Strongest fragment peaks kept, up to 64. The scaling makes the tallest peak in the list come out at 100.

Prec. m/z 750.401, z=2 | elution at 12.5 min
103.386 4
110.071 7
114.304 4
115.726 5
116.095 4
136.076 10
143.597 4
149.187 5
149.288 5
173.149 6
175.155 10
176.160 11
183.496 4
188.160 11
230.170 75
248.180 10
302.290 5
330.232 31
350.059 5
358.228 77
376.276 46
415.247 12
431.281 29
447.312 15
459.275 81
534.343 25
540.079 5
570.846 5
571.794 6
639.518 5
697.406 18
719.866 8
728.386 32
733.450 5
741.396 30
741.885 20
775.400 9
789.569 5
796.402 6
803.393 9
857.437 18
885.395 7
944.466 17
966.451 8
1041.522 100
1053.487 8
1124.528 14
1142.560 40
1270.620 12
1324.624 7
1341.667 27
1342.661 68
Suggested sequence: (tmt)-QTPSC(cam)YSAK(tmt)
Estimated probability: 0.99
Could also be: nothing close
Calculated mass: 1498.7856 Da
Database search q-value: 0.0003
Precursor neutral mass: 1498.787 Da
Order taken from the database: none
Explained peaks: y1 (376.28), y2 (447.31), y3 (534.34), y4 (697.41), y5 (857.44), y6 (944.47), y7 (1041.52), y8 (1142.56), y8^2 (571.79), b1 (358.23), b2 (459.28), b5 (803.39), b6 (966.45), b7 (1053.49), b8 (1124.53), a1 (330.23), a2 (431.28), a5 (775.40), precursor-H2O^2 (741.40), precursor-NH3^2 (741.89), Y immonium (136.08), whole tag (230.17)

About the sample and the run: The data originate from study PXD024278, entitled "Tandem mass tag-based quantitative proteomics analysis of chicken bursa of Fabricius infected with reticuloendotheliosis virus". The biological source of the sample is Gallus gallus. The sample: strain: specific-pathogen-free chicken; material: bursa of Fabricius; fraction: 5. The protease used was trypsin. Measured on Q Exactive Plus (HCD).